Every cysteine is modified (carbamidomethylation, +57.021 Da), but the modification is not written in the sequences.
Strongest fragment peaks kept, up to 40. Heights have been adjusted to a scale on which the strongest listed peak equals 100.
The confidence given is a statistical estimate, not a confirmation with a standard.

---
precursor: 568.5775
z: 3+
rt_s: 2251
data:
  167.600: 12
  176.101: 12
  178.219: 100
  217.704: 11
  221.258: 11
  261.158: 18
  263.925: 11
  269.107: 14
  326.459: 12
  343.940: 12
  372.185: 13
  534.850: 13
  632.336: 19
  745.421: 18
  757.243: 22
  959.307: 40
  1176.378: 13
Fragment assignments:
| m/z | ion |
|---|---|
| 261.158 | y3 |
| 269.107 | b2 |
| 372.185 | y4-H2O |
| 632.336 | y5 |
| 745.421 | y6 |
| 757.243 | b6 |
| 959.307 | b8 |
Rank 1: HMEDEDSDLK[GG]EGGK
ID confidence: 0.90
Modifications: a diglycine remnant of ubiquitin on K10
Chemical formula: C67H106N20O30S
Mass error: +0.1 ppm
Share of listed intensity explained: 41%
Bond coverage: 5 of 13
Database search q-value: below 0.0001
Source protein: Ceramide kinase (CERK, Q8TCT0)
Species: Homo sapiens
Observed mass: 1702.711 Da
Order not fixed by the main ion series: H1-M2, E3-D6, S7-D8, K10-E11, G12-K14

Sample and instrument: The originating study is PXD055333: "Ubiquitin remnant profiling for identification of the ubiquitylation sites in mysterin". The material is from Homo sapiens. The sample: strain: HEK293T; material: cells; extract: K-ε-GG ubiquitin remnant peptide enrichment. For digestion, trypsin was used. Spectra were acquired by HCD fragmentation; the instrument was Orbitrap Fusion Lumos.